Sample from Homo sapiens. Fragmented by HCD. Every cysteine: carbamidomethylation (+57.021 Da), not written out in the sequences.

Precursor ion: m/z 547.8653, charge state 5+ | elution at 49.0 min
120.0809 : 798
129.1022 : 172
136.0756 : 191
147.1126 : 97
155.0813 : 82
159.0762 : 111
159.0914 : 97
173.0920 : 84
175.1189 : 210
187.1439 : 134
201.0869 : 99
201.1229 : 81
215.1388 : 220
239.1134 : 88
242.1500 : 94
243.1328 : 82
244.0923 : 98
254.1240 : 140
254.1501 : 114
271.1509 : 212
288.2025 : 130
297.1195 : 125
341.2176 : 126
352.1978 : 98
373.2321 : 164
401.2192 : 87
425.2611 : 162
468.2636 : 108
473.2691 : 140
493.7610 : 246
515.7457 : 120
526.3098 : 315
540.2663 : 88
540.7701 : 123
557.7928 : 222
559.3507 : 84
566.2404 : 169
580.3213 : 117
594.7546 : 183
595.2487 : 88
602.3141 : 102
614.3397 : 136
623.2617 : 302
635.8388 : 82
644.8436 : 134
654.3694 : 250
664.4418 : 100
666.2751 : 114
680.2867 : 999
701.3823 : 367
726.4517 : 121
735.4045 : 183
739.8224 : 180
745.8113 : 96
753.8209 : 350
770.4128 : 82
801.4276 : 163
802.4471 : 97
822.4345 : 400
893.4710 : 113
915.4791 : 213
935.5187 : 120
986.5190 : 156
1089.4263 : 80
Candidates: {"RPPHVCPECGGNFLQANFQTHLR": "probable, 90%"}
Modifications: only the fixed ones
Bond coverage: 10 of 22
Protein: Zinc finger protein 687 (ZNF687, Q8N1G0)
Taxon: Homo sapiens
Measured neutral mass: 2734.290 Da
Assignments: 175.12 is y1+, 288.20 is y2+, 425.26 is y3+, 526.31 is y4+, 654.37 is y5+, 801.43 is y6+, 401.22 is y6++, 915.48 is y7+, 986.52 is y8+, 493.76 is y8++, 557.79 is y9++, 614.34 is y10++, 352.20 is int THL, 120.08 is Imm-F